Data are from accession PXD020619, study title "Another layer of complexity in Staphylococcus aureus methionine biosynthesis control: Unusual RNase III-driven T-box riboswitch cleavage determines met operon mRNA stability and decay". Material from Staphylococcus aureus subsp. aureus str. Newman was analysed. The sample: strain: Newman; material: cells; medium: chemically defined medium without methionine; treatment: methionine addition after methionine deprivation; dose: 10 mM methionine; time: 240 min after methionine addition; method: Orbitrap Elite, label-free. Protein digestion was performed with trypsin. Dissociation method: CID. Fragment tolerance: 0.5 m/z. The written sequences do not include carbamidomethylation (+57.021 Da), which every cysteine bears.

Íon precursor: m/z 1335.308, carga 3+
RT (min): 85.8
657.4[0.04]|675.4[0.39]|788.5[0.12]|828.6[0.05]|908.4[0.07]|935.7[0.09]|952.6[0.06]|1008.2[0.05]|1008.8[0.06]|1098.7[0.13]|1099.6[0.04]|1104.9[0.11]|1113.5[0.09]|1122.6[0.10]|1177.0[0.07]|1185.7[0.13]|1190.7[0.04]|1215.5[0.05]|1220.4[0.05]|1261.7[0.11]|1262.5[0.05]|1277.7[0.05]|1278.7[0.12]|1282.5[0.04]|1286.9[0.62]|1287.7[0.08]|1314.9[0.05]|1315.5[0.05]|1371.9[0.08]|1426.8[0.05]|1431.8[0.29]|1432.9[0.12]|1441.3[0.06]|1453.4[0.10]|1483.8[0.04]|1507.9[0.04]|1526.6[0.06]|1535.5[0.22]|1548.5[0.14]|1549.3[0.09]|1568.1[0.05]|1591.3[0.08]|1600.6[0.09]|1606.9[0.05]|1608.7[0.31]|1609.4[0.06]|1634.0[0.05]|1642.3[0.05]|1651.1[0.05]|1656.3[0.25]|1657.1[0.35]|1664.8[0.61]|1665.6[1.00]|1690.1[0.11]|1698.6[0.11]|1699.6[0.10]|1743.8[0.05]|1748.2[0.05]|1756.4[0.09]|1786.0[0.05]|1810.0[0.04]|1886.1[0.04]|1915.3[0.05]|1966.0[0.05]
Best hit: SNYKDANDTINKHQLSGQGGIQSDGLYYFIPSEQSK at M+1, probability 25% or SNYKDANDTIN(deam)KHQLSGQGGIQSDGLYYFIPSEQSK, probability 20% or SNYKDANDTINKHQ(deam)LSGQGGIQSDGLYYFIPSEQSK, probability 15% or SNYKDANDTINKHQLSGQ(deam)GGIQSDGLYYFIPSEQSK, probability 10% or something else, probability 30%
Peak identities under the best match: {"657.4": "y6-H2O", "675.4": "y6", "788.5": "y7", "908.4": "b8", "935.7": "y8", "1008.2": "b18(2+)", "1098.7": "y9", "1099.6": "y9 isotope", "1122.6": "b10", "1185.7": "b22(2+)", "1261.7": "y10", "1262.5": "y10 isotope", "1277.7": "b24-H2O(2+)", "1286.9": "b24(2+)", "1371.9": "b26(2+)", "1431.8": "y12", "1432.9": "y12 isotope", "1441.3": "y26(2+)", "1453.4": "b27(2+)", "1483.8": "b13-H2O", "1548.5": "y28(2+)", "1608.7": "b29(2+)", "1634.0": "y14", "1656.3": "b30-H2O(2+) or b30-NH3(2+)", "1664.8": "b30(2+)", "1698.6": "y31(2+)"}